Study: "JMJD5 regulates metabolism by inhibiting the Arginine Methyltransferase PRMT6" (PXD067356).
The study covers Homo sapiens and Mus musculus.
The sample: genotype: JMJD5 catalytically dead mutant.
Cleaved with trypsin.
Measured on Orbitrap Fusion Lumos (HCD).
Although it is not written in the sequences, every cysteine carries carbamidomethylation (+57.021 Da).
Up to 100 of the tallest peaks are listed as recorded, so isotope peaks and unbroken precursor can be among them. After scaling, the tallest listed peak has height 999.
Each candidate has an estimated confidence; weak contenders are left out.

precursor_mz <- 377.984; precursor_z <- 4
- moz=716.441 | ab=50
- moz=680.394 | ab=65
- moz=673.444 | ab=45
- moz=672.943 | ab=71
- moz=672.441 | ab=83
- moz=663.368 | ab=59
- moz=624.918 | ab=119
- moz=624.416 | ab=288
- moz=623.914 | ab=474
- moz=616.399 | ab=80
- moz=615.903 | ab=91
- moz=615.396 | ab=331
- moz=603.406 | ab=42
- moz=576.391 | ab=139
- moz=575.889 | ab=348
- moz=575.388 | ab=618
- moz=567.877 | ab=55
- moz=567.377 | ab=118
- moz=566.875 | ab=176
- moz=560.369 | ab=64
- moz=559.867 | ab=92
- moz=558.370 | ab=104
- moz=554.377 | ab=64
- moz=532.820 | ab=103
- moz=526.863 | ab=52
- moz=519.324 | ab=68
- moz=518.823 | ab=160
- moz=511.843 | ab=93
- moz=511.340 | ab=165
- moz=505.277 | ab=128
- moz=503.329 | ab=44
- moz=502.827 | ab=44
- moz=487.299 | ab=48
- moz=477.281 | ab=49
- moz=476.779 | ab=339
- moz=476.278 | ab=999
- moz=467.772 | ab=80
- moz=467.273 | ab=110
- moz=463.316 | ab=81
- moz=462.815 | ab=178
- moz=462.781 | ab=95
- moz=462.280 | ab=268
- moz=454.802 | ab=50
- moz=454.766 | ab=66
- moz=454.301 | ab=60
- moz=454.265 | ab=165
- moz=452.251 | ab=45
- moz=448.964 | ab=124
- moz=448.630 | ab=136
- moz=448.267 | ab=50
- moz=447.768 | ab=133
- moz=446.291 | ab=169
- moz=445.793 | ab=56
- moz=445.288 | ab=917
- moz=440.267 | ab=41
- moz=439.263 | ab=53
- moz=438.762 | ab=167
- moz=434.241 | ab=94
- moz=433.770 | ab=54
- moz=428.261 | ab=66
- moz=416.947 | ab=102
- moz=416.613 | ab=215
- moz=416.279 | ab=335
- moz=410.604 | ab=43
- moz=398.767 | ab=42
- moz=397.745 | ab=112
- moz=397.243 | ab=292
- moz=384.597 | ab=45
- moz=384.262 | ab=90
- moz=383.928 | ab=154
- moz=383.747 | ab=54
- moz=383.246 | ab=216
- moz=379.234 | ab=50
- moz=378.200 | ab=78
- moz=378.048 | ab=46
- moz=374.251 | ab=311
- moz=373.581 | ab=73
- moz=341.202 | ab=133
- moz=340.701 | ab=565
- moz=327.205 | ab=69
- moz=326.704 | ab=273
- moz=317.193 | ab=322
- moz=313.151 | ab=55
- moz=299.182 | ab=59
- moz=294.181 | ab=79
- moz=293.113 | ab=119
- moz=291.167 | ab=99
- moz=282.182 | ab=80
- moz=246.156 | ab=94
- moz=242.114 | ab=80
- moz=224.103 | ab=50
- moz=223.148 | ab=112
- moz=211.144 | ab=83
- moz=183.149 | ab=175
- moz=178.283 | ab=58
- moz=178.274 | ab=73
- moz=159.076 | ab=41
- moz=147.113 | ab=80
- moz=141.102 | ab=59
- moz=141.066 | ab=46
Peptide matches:
#1 RRPNGVITGLAARK (0.99)
PTMs: none | Molecular formula: C64H117N25O17 | Calculated monoisotopic mass: 1507.9059 Da | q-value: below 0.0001 | Protein: UAP56-interacting factor (FYTTD1, Q96QD9) | Residues: 96-109 | Precursor neutral mass: 1507.907 Da
Fragment ions: 141.07 [internal TG-18] | 147.11 [y1] | 159.08 [internal TG] | 223.15 [y4^2] | 291.17 [b5^2] | 299.18 [internal AAR] | 340.70 [b6^2] | 341.20 [b6^2 13C] | 374.25 [y3] | 397.24 [b7^2] | 397.75 [b7^2 13C] | 428.26 [y4-17] | 438.76 [b8-18^2] | 439.26 [b8-18^2 13C] | 445.29 [y4] | 446.29 [y4 13C] | 447.77 [b8^2] | 448.27 [b8^2 13C] | 467.27 [b9-18^2] | 467.77 [b9-18^2 13C] | 476.28 [b9^2] | 476.78 [b9^2 13C] | 477.28 [b9^2 13C2] | 532.82 [b10^2] | 558.37 [y5] | 615.40 [y6] | 616.40 [y6 13C] | 663.37 [b6-17] | 680.39 [b6] | 716.44 [y7]